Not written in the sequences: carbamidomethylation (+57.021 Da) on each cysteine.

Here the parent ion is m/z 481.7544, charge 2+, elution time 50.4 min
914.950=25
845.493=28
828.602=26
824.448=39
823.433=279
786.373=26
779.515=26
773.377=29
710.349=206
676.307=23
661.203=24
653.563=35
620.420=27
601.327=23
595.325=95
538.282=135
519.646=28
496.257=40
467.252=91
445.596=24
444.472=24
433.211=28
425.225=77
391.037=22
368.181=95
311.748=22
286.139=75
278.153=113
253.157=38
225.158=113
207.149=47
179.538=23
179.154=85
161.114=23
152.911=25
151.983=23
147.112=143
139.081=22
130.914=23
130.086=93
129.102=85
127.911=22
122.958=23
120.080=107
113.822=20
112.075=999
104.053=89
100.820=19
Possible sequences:
#1 [Acetyl]-PLDVAFMK: very high
PTMs: acetylation on the N-terminus; Chemical formula: C45H71N9O12S; Calculated monoisotopic mass: 961.4943 Da; Bonds covered: 7 of 7; From protein: Septin-2 (SEPTIN2, Q15019); Organism: Homo sapiens; Order not shown by the fragments: none
Fragment annotation:
a1	112.075
y7	823.433
y6	710.349
y1	147.112
b5	538.282
y2	278.153
a2	225.158
F immonium	120.080
b3	368.181
y5	595.325
y1-NH3	130.086
b4	467.252
M immonium	104.053
y1-H2O	129.102
y3	425.225
int(DVA)	286.139
y4	496.257
b2	253.157

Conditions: Species: Homo sapiens. Digestion: trypsin. MS/MS fragmentation: HCD.